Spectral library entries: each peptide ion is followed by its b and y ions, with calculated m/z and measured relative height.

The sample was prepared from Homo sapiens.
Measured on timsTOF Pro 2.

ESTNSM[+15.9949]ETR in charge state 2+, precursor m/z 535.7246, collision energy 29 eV
276.167,465 <y2>
318.130,388 <b3>
405.209,999 <y3>
432.173,319 <b4>
552.245,379 <y4>
639.277,775 <y5>
753.320,431 <y6>
854.367,431 <y7>
941.399,362 <y8>

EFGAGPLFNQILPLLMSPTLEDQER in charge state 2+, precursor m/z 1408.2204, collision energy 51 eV
432.220,688 <y3>
547.247,344 <y4>
672.335,639 <b7>
676.290,999 <y5>
789.374,410 <y6>
819.404,164 <b8>
1074.506,672 <y9>
1174.589,164 <b11>
1287.673,164 <b12>

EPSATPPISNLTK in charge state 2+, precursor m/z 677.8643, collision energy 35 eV
314.135,167 <b3>
385.172,52 <b4>
475.287,115 <y4>
486.219,152 <b5>
562.320,345 <y5>
772.456,251 <y7>
869.509,999 <y8>
970.557,319 <y9>
1041.594,68 <y10>
1128.626,261 <y11>

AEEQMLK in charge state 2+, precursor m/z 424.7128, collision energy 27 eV
260.197,147 <y2>
330.130,233 <b3>
391.237,168 <y3>
458.188,277 <b4>
519.296,239 <y4>
589.229,478 <b5>
648.339,999 <y5>
777.381,125 <y6>

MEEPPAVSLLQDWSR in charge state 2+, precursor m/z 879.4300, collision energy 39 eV
390.133,702 <b3>
487.186,918 <b4>
563.257,864 <y4>
584.238,945 <b5>
655.276,999 <b6>
691.316,945 <y5>
754.344,972 <b7>
804.400,540 <y6>
1004.516,972 <y8>
1103.584,270 <y9>
1271.674,594 <y11>

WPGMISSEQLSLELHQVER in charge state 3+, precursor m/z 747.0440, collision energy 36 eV
304.162,565 <y2>
341.161,608 <b3>
403.230,622 <y3>
455.741,550 <y7^2>
472.201,449 <b4>
512.283,753 <y8^2>
531.289,622 <y4>
555.799,753 <y9^2>
585.285,304 <b5>
612.341,753 <y10^2>
668.347,145 <y5>
672.317,348 <b6>
781.432,159 <y6>
784.407,608 <y13^2>
827.923,999 <y14^2>
884.465,999 <y15^2>
888.392,145 <b8>
910.474,145 <y7>
918.951,680 <b16^2>
949.986,145 <y16^2>
968.485,739 <b17^2>
978.496,680 <y17^2>
1027.023,637 <y18^2>
1110.590,391 <y9>

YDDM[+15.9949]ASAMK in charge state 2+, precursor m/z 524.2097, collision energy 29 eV
278.153,262 <y2>
279.098,575 <b2>
349.190,624 <y3>
394.124,300 <b3>
436.222,887 <y4>
507.260,287 <y5>
541.160,537 <b4>
612.197,137 <b5>
654.295,999 <y6>
699.229,287 <b6>
769.322,699 <y7>
770.266,437 <b7>
884.349,999 <y8>

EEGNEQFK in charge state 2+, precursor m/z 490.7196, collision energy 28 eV
259.092,388 <b2>
294.181,516 <y2>
422.240,178 <y3>
430.157,76 <b4>
551.282,706 <y4>
559.199,261 <b5>
665.325,70 <y5>
687.258,140 <b6>
722.347,999 <y6>
851.389,325 <y7>